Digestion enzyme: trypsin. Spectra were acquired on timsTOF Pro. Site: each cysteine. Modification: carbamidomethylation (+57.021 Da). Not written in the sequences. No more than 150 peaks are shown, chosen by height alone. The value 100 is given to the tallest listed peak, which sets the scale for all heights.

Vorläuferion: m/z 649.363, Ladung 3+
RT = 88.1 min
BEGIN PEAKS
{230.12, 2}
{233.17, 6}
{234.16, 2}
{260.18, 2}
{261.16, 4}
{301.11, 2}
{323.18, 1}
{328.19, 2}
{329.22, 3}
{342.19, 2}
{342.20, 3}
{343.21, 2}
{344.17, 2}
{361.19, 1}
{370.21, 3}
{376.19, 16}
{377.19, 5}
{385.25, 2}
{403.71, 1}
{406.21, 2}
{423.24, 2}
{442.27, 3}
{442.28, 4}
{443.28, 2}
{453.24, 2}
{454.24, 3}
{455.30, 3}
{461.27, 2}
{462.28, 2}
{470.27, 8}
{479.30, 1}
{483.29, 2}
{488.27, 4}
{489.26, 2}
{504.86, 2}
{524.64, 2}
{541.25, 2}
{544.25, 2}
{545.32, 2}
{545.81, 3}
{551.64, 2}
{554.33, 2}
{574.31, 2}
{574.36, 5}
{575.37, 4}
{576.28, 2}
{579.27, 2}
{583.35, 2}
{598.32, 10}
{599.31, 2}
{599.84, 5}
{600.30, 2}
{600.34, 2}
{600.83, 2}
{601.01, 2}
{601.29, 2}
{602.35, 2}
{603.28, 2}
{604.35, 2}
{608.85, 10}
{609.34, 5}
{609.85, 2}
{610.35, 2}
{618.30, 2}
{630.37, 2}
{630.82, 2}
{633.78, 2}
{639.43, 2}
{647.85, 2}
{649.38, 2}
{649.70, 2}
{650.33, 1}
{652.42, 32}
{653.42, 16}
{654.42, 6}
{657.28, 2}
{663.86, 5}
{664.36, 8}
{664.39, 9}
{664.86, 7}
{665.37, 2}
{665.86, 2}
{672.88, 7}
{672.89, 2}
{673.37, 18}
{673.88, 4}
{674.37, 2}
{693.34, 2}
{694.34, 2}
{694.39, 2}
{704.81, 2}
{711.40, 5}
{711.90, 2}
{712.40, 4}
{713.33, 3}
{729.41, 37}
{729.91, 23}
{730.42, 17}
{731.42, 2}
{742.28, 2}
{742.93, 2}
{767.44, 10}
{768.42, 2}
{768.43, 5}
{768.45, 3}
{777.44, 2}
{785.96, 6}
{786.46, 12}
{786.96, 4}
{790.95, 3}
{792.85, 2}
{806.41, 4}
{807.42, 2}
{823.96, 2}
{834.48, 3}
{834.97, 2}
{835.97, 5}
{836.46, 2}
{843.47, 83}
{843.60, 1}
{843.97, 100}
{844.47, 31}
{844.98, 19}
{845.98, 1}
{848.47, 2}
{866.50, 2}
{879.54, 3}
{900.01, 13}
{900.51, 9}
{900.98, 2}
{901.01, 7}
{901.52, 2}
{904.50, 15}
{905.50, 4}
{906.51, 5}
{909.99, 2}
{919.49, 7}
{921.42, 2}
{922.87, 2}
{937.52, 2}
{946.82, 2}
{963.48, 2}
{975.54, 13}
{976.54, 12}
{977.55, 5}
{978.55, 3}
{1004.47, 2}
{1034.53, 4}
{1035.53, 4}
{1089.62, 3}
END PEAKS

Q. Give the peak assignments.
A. 385.25 -> y3 | 442.28 -> y4 | 652.42 -> y6 | 767.44 -> y7 | 904.50 -> y8 | 975.54 -> y9 | 488.27 -> y9²⁺ | 608.85 -> y11²⁺ | 672.88 -> y12²⁺ | 729.41 -> y13²⁺ | 785.96 -> y14²⁺ | 843.47 -> y15²⁺ | 900.01 -> y16²⁺ | 600.34 -> y16³⁺ | 261.16 -> b2 | 376.19 -> b3 | 602.35 -> b5 | 599.84 -> y11-H2O²⁺ | 663.86 -> y12-H2O²⁺ | 664.36 -> y12-NH3²⁺ | 777.44 -> y14-NH3²⁺ | 834.48 -> y15-H2O²⁺ | 233.17 -> a2 | 574.36 -> a5 | 342.20 -> IDL internal | 370.21 -> LQQ internal | 483.29 -> LLQQ internal | 377.19 -> b3+i | 443.28 -> y4+i | 653.42 -> y6+i | 654.42 -> y6+2i | 664.86 -> y12-NH3²⁺+i | 729.91 -> y13²⁺+i | 730.42 -> y13²⁺+2i | 834.97 -> y15-H2O²⁺+i | 843.97 -> y15²⁺+i | 844.47 -> y15²⁺+2i | 844.98 -> y15²⁺+3i | 900.51 -> y16²⁺+i | 901.01 -> y16²⁺+2i | 901.52 -> y16²⁺+3i | 905.50 -> y8+i | 976.54 -> y9+i

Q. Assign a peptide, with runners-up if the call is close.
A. FIDLLQQIAHDPIGPIR
Certainty: firm